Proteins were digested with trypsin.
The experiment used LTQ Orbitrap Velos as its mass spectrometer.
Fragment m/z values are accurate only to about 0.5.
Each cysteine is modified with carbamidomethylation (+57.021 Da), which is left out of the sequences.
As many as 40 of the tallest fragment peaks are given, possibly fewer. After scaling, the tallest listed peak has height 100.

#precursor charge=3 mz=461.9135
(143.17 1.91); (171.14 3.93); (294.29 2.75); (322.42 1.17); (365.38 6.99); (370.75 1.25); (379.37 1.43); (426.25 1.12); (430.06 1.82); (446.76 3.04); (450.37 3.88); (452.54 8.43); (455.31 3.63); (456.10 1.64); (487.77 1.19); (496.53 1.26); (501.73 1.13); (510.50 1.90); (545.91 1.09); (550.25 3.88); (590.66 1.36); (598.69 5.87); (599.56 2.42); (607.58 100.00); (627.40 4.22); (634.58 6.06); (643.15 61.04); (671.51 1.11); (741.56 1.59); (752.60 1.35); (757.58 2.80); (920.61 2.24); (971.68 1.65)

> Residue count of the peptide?
A total of 12 residues.

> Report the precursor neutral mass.
The expression (m/z − 1.00728) × 3 evaluates to 1382.719 Da.

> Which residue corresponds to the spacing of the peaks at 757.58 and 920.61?
The residue matching the gap of 163.03 is tyrosine (Y), residue mass 163.06.

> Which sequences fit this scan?
VANKTENYVAFK
Match confidence: high, 99%
Could also be: n/a

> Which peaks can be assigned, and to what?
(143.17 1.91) [n/a]; (171.14 3.93) [b2+]; (294.29 2.75) [y2+]; (322.42 1.17) [n/a]; (365.38 6.99) [y3+]; (370.75 1.25) [n/a]; (379.37 1.43) [n/a]; (426.25 1.12) [n/a]; (430.06 1.82) [n/a]; (446.76 3.04) [n/a]; (450.37 3.88) [n/a]; (452.54 8.43) [b8-NH3++]; (455.31 3.63) [n/a]; (456.10 1.64) [n/a]; (487.77 1.19) [n/a]; (496.53 1.26) [n/a]; (501.73 1.13) [n/a]; (510.50 1.90) [n/a]; (545.91 1.09) [n/a]; (550.25 3.88) [y9++]; (590.66 1.36) [n/a]; (598.69 5.87) [y10-H2O++]; (599.56 2.42) [n/a]; (607.58 100.00) [y10++]; (627.40 4.22) [y5+]; (634.58 6.06) [n/a]; (643.15 61.04) [y11++]; (671.51 1.11) [n/a]; (741.56 1.59) [y6+]; (752.60 1.35) [n/a]; (757.58 2.80) [b7+]; (920.61 2.24) [b8+]; (971.68 1.65) [y8+]